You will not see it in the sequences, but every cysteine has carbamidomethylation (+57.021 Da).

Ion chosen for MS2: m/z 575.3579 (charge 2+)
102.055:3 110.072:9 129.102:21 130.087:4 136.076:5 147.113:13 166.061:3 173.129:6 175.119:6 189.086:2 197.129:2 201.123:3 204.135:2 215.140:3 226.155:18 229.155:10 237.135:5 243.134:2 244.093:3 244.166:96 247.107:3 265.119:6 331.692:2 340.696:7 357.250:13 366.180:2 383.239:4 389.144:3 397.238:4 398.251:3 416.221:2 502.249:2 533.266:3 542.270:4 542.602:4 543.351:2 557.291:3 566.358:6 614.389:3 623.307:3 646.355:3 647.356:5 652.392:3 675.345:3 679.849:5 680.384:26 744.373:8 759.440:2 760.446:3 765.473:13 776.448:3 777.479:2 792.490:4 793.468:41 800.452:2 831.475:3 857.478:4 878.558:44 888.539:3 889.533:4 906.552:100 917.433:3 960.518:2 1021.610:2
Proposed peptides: {"QLRPNAILPK": "secure"}
Mods: none
Molecular formula: C52H92N16O13
Matched intensity: 73%
Bond coverage: 5 of 9
Protein's organism: Vibrio cholerae
Order not shown by the fragments: Q1-R3, P4-A6
Fragment annotation: y1 = 147.113, y2 = 244.166, y3 = 357.250, b3 = 398.251, b6 = 680.384, b6(2+) = 340.696, b7 = 793.468, b7(2+) = 397.238, b8 = 906.552, y1-H2O = 129.102, y1-NH3 = 130.087, y2-H2O = 226.155, b6-H2O(2+) = 331.692, b7-NH3 = 776.448, b8-H2O = 888.539, b8-NH3 = 889.533, a6 = 652.392, a7 = 765.473, a8 = 878.558, precursor-H2O(2+) = 566.358

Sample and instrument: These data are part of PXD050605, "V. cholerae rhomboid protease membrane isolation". Species sampled: Vibrio cholerae O1 biovar El Tor str. N16961. Conditions of this sample: strain: N16961; material: membrane fraction; fraction: gel band 10. Protein cleavage by trypsin. The instrument in this experiment was Orbitrap Fusion Lumos.